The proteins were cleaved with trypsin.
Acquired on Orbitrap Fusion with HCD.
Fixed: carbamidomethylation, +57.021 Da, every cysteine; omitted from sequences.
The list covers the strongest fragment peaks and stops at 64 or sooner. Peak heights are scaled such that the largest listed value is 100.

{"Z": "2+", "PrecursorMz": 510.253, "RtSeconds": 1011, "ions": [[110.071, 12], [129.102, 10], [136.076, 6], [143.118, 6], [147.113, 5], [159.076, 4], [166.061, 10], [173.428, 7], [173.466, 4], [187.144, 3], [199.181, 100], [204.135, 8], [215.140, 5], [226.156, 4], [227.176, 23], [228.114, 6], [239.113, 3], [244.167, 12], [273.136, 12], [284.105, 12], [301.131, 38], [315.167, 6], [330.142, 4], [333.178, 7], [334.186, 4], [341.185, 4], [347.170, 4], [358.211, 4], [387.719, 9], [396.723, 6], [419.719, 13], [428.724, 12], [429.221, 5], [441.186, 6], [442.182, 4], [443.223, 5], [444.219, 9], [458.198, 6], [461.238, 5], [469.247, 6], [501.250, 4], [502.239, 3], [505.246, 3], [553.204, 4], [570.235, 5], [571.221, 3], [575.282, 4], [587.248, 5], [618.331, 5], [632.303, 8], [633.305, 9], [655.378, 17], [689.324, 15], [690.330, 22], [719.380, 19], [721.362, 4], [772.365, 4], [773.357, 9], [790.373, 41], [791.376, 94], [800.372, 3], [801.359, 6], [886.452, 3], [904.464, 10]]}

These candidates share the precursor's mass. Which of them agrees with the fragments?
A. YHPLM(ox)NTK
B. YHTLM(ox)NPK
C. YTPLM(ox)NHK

Candidate B, YHTLM(ox)NPK. Match counts for b and y ions: 4 for A, 8 for B and 2 for C.

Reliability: confident
Peak annotations: 301.13 [b2+], 719.38 [y6+], 655.38 [y6-CH4SO+], 419.72 [y7-H2O++], 110.07 [imm H], 244.17 [y2+], 273.14 [a2+], 428.72 [y7++], 129.10 [y1-H2O+], 136.08 [imm Y], 396.72 [y7-CH4SO++], 147.11 [y1+], 618.33 [y5+], 226.16 [y2-H2O+], 358.21 [y3+], 501.25 [parent-H2O++], 341.19 [y3-NH3+], 505.25 [y4+]